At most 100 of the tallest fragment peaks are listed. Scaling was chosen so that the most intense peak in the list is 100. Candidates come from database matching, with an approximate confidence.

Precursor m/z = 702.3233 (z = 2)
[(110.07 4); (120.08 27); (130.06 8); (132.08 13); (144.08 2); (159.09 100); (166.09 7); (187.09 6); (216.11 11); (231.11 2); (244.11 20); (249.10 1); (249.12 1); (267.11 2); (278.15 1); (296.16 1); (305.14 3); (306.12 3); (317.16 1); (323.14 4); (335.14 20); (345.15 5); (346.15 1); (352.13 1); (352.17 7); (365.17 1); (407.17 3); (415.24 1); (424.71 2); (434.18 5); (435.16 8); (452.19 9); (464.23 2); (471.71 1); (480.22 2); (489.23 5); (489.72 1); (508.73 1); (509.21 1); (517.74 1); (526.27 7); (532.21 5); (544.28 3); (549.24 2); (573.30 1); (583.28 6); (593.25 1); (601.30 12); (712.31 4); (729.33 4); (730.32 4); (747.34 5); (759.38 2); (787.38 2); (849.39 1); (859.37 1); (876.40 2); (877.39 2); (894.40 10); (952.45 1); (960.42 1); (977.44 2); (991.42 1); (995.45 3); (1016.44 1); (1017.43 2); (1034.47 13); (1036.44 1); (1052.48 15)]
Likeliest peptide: QGHEPPTFTGWF (99%)
Molecular formula: C67H86N16O18 | Calculated mass: 1402.6306 Da | Mass error: +1.0 ppm | Intensity explained: 76% | Cleavages seen: 8 of 11 | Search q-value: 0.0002 | Residues whose order the peaks leave open: Q1-H3, P6-T7
Peak annotations:
- 166.09: y1
- 352.17: y2
- 952.45: y8
- 323.14: b3
- 452.19: b4
- 549.24: b5
- 747.34: b7
- 894.40: b8
- 995.45: b9
- 1052.48: b10
- 305.14: b3-H2O
- 306.12: b3-NH3
- 434.18: b4-H2O
- 435.16: b4-NH3
- 532.21: b5-NH3
- 729.33: b7-H2O
- 730.32: b7-NH3
- 365.17: b7-H2O^2+
- 876.40: b8-H2O
- 877.39: b8-NH3
- 977.44: b9-H2O
- 489.23: b9-H2O^2+
- 489.72: b9-NH3^2+
- 1034.47: b10-H2O
- 517.74: b10-H2O^2+
- 216.11: internal GW-CO
- 231.11: internal TF-H2O
- 244.11: internal GW
- 249.10: internal HE-H2O
- 249.12: internal TF
- 267.11: internal HE
- 278.15: internal PPT-H2O
- 296.16: internal PPT
- 345.15: internal TGW
- 544.28: internal PPTFT
- 601.30: internal PPTFTG
- 110.07: H immonium
- 120.08: F immonium
- 159.09: W immonium

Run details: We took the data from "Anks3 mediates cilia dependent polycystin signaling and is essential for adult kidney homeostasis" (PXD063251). Derived from Mus musculus. Conditions of this sample: strain: Pkd1 flox/flox; Pax8rtTA; TetOCre; material: primary kidney cell culture; extract: anti-Anks3 immunoprecipitate, 75 kDa gel band. The proteins had been digested by trypsin. Measured on Q Exactive Plus.